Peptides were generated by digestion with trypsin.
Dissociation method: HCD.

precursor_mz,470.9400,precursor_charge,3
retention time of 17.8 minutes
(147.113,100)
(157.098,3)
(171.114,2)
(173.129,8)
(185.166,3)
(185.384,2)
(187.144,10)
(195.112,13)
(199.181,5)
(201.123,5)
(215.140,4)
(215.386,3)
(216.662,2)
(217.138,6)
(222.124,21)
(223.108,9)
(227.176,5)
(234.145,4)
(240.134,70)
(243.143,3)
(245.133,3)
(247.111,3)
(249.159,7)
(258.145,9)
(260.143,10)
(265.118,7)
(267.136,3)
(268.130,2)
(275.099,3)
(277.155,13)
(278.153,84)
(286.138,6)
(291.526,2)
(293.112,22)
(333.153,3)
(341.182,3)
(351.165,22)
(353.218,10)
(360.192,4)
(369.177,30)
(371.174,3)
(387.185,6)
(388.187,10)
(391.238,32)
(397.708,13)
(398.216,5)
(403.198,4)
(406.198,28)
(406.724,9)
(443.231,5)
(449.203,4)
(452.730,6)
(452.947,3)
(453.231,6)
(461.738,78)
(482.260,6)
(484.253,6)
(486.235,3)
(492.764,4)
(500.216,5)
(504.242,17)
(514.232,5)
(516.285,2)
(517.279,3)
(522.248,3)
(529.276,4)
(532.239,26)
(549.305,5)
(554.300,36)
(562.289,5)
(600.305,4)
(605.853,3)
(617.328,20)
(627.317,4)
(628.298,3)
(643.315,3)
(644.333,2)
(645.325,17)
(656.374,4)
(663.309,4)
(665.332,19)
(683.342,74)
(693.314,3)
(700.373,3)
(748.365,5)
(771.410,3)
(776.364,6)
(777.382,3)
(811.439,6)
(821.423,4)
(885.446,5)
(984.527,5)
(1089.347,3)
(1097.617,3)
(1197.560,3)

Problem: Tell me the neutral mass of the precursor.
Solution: That works out to 1409.798 Da: (m/z − 1.00728) × 3.

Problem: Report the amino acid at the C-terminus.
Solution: Lysine, symbol K.

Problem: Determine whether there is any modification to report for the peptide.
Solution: Modifications to report: none.

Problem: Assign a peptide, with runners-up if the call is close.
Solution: VTILVNKNTGHSK
Est. probability: 99%

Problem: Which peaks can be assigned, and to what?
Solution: y1 = 147.113 | y2 = 234.145 | y5 = 529.276 | y6 = 643.315 | y7 = 771.410 | y8 = 885.446 | y8²⁺ = 443.231 | y9 = 984.527 | y9²⁺ = 492.764 | y10 = 1097.617 | y10²⁺ = 549.305 | y11²⁺ = 605.853 | y12²⁺ = 656.374 | b2 = 201.123 | y9-NH3²⁺ = 484.253 | a2 = 173.129

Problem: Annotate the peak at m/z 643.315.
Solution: The m/z 643.315 peak is y6, meaning the last 6 residues (NTGHSK), charge 1+.

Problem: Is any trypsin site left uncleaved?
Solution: Cleavage did not occur after K7; the total is 1.

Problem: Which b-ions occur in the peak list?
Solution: b2.